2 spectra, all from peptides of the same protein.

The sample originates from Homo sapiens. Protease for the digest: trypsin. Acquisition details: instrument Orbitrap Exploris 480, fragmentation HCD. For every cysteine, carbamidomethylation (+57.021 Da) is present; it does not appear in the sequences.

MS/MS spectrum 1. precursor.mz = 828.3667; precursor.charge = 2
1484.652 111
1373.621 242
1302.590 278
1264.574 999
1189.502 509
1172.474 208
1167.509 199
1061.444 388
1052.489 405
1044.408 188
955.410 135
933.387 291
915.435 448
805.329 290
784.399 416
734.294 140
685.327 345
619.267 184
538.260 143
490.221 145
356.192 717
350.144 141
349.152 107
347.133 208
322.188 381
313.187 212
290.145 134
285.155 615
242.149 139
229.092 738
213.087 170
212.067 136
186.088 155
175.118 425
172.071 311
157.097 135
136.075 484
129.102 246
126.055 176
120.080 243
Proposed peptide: [+43.0058]-QGYPDHMVFSEFR
Match probability: 0.85
Next best: none
Ions assigned: 120.080 imm F, 136.075 imm Y, 172.071 b1, 175.118 y1, 212.067 b2-NH3, 213.087 int(PD), 229.092 b2, 322.188 y2, 350.144 int(PDH), 538.260 y4, 685.327 y5, 784.399 y6, 915.435 y7, 1052.489 y8, 1264.574 y10, 1484.652 y12

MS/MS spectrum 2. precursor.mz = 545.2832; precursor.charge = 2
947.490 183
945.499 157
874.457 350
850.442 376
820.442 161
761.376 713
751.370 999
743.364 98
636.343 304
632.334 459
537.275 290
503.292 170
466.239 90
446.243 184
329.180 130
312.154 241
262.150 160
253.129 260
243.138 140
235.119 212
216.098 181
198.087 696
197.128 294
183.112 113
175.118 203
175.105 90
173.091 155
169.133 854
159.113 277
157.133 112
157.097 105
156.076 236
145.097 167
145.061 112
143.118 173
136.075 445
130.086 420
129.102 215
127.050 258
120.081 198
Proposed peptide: [+43.0058]-TALEEQLSR
Match probability: 0.90
Next best: none
Ions assigned: 145.061 b1, 175.118 y1, 198.087 b2-H2O, 216.098 b2, 262.150 y2, 329.180 b3, 503.292 y4, 632.334 y5, 743.364 y6-H2O, 761.376 y6, 874.457 y7, 945.499 y8

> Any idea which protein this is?
Unconventional myosin-XVIIIa (MYO18A, Q92614).